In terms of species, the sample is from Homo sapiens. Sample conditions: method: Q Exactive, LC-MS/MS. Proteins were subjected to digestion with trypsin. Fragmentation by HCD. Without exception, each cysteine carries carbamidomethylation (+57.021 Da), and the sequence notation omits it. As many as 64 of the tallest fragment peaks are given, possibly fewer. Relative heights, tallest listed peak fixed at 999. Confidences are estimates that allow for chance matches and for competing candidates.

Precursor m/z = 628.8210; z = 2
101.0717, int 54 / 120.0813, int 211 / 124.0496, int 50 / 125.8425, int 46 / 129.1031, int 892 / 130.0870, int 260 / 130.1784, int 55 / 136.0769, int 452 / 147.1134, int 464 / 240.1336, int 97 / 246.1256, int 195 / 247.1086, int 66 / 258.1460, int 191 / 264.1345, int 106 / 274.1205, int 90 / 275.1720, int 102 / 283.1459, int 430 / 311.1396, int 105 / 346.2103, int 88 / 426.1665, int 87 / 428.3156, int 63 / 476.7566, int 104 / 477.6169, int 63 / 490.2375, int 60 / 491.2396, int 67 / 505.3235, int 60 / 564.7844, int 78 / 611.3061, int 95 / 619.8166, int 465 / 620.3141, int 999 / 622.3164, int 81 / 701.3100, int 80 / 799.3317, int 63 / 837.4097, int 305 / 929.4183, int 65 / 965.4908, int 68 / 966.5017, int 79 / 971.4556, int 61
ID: QYKSQFEAQK
Confidence: near certain
Competing matches: none
Theoretical neutral mass: 1255.6197 Da | Error: +6.2 ppm | Cleavages seen: 7 of 9 | Measured neutral mass: 1255.627 Da
Annotation:
- precursor-NH3²⁺, 620.3141
- y1-H2O, 129.1031
- precursor-H2O²⁺, 619.8166
- y1, 147.1134
- imm. Y, 136.0769
- y7, 837.4097
- y1-NH3, 130.0870
- imm. F, 120.0813
- y2-NH3, 258.1460
- a2, 264.1345
- y2, 275.1720
- b2-H2O, 274.1205
- y3, 346.2103
- y5, 622.3164
- y8 iso1, 966.5017
- y9²⁺, 564.7844
- y8, 965.4908
- b4-NH3, 490.2375
- a1, 101.0717